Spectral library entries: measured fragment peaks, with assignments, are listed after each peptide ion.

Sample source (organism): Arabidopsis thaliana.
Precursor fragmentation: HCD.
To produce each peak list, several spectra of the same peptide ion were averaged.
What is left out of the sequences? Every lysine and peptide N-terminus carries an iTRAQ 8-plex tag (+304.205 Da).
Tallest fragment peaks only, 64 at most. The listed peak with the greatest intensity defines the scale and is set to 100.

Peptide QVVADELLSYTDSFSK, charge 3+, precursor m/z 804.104
136.08,100 immonium Y
433.27,96 b1
532.34,90 b2
946.51,75 b6
817.47,67 b5
631.40,62 b3
201.18,45
538.35,42 y2
223.11,36
451.31,35 y1
219.19,32
109.49,32
702.44,28 b4
203.18,28
1059.60,25 b7
159.09,23
145.10,22
418.29,21
221.19,20
141.09,18
245.08,15 int DE
205.19,15
305.21,14 intact tag
102.05,14 immonium E
Estimated probability: 99%